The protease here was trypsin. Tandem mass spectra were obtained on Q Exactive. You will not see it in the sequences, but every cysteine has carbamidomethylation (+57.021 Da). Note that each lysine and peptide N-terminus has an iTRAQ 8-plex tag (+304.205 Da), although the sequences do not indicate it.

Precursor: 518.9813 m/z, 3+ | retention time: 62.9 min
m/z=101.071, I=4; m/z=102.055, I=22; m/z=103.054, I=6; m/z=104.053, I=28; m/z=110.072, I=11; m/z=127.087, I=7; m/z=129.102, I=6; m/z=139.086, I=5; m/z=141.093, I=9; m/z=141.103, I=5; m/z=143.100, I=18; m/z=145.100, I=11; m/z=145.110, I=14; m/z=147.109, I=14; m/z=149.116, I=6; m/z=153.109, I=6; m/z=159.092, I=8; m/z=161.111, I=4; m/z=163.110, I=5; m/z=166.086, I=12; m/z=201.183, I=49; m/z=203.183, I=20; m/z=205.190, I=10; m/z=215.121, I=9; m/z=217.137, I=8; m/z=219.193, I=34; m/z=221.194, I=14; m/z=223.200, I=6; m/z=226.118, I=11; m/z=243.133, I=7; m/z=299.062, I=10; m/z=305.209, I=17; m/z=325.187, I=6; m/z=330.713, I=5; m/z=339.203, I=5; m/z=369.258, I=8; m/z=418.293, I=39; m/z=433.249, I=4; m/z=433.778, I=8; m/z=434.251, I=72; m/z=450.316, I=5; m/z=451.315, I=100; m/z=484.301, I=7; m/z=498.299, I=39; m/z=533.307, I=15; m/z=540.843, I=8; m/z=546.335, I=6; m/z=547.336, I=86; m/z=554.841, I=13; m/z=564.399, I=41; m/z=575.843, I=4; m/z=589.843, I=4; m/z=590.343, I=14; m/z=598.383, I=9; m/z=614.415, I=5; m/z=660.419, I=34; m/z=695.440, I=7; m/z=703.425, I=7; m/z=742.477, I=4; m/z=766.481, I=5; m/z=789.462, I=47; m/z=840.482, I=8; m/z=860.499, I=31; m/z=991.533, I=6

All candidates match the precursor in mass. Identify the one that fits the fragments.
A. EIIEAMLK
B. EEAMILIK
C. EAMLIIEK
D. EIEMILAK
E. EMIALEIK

Answer: A, EIIEAMLK.

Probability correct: 0.99
Ion assignments: y1 451.315 | y2 564.399 | y3 695.440 | y4 766.481 | b1 434.251 | b2 547.336 | b3 660.419 | b4 789.462 | b5 860.499 | b6 991.533 | internal IE 243.133 | imm. E 102.055 | imm. M 104.053 | cleaved tag 305.209